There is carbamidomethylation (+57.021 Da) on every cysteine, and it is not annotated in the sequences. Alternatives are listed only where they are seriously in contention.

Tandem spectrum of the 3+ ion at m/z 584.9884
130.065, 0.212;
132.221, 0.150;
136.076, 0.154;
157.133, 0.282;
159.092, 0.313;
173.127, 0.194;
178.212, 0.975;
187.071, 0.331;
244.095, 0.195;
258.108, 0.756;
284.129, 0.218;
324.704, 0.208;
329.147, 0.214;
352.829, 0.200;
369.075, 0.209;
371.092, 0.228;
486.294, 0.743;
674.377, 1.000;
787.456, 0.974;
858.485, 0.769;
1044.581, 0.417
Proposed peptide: GEAAIGPLWAISTPLEK (prob. 0.99)
Modified residues: none; Elemental formula: C81H129N19O24; Bonds covered: 8 of 16; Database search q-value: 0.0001; Protein match: Protein-associating with the carboxyl-terminal domain of ezrin (LOC113492504, A0A7E5VBW5); Position in protein: 52-68; Species: Trichoplusia ni
What each peak is:
- 159.092: W immonium
- 187.071: b2
- 258.108: b3
- 329.147: b4
- 486.294: y4
- 674.377: y6
- 787.456: y7
- 858.485: y8
- 1044.581: y9

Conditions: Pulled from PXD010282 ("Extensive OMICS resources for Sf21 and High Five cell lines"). The study's record names Spodoptera frugiperda and Trichoplusia ni. Protease used: trypsin. The software merged each recognised isotope cluster into one peak at charge 1.